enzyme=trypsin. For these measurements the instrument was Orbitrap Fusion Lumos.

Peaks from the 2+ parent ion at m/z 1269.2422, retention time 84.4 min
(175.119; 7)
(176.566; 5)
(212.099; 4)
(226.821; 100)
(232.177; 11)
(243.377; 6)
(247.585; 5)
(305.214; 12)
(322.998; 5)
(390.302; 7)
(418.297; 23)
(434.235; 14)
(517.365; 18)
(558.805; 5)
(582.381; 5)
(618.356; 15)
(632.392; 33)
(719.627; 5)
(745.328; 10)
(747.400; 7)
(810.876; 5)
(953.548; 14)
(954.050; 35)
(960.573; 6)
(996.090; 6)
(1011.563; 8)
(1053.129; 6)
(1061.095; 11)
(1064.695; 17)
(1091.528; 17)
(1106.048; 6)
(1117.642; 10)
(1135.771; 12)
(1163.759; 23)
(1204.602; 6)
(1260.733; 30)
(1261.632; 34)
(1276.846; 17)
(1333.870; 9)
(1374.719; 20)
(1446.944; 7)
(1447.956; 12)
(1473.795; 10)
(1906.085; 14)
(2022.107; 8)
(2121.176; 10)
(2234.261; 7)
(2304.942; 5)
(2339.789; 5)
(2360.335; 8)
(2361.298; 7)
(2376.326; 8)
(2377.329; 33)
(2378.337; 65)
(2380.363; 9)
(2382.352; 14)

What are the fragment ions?
y1 +R at 175.119, y4 +STA at 434.235, y6 +AI at 618.356, y7 +E at 747.400, y10 +TNE at 1091.528, y11 +I at 1204.602, y12 +G at 1261.632, y13 +I at 1374.719, y14 +V at 1473.795, y15 +K[TMTpro] at 1906.085, y15(2+) at 953.548, b1 +[TMTpro]-L at 418.297, b2 +V at 517.365, b3 +D at 632.392, b4 +K[TMTpro] at 1064.695, b5 +V at 1163.759, b6 +I at 1276.846, b7 +G at 1333.870, b8 +I at 1446.944, b12(2+) at 960.573, b13(2+) +A at 996.090, a1 at 390.302, a5 at 1135.771, parent-17(2+) at 1260.733, cleaved tag at 305.214, b8 isotope at 1447.956

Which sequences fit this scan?
[TMTpro]-LVDK[TMTpro]VIGITNEEAISTAR
Probability: 0.99

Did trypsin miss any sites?
The missed-cleavage count is 1, with no cut after K4.

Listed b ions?
b1, b2, b3, b4, b5, b6, b7, b8, b12 and b13.

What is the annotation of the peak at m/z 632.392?
The m/z 632.392 peak is b3, meaning the first 3 residues (LVD), charge 1+.